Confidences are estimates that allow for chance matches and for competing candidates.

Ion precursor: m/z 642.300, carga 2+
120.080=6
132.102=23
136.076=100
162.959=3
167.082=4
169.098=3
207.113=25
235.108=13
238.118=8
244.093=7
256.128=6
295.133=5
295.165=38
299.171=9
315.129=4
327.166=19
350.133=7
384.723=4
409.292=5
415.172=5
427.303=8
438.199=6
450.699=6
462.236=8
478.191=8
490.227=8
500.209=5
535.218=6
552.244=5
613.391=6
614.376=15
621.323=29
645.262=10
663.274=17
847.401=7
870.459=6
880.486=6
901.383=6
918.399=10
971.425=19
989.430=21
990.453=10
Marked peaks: y1 132.102, y2 295.165, y6 621.323, b2 235.108, b3 350.133, b5 478.191, b6 535.218, b7 663.274, b10 918.399, b11 989.430, b7-H2O 645.262, b11-H2O 971.425, a2 207.113, PSA-H2O internal 238.118, DGA internal 244.093, PSA internal 256.128, PSAA internal 327.166, PSAAY internal 490.227, Y immonium 136.076
Sequence: AYDGAGQPSAAYL [0.99]
Mods: none; Elemental formula: C57H82N14O20; Calculated monoisotopic mass: 1282.5830 Da; Matched intensity: 73%; Bonds covered: 8 of 12; Taxon: Homo sapiens; Neutral mass: 1282.585 Da; Stretches of unproven order: A1-Y2, G4-A5, P8-A10

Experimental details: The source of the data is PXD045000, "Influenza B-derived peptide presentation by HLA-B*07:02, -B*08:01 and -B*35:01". The sample under study is from Homo sapiens. Recorded for this sample: strain: C1R.B*07:02; material: B-lymphoblastoid cells; genotype: transfected with HLA-B*07:02; treatment: uninfected; extract: HLA class I peptides immunopurified with W6/32 antibody; fraction: pool 5. The experiment did not involve protease digestion of the sample. Spectra were acquired on Q Exactive.